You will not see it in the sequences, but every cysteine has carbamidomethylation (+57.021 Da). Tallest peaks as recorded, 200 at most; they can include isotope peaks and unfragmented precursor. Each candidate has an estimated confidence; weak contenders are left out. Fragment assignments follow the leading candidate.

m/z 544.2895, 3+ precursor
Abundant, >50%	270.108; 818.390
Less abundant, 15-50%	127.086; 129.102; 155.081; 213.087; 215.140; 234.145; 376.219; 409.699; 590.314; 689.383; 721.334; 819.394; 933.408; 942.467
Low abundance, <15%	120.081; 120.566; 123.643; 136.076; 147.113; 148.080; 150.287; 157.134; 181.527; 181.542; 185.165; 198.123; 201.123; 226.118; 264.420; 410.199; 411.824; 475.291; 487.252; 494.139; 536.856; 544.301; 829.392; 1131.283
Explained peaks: y1-18 at 129.102; y1 at 147.113; a2 at 215.140; y2 at 234.145; y4 at 475.291; y5 at 590.314; y6 at 689.383; b7 at 829.392; b8 at 942.467
Suggested sequence: LEDKVEDLVDQLSK
Reliability: 90%
Elemental formula: C70H119N17O27
Theoretical neutral mass: 1629.8461 Da
Precursor error: +0.3 ppm
Intensity explained: 24%
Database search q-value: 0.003
Observed mass: 1629.847 Da
Residues whose order the peaks leave open: L1-D7, Q11-L12

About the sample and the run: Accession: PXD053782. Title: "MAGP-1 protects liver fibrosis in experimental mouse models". The sample is from Mus musculus. Enzyme: trypsin. The peptide ions were fragmented by HCD; the mass spectrometer was LTQ Orbitrap Elite.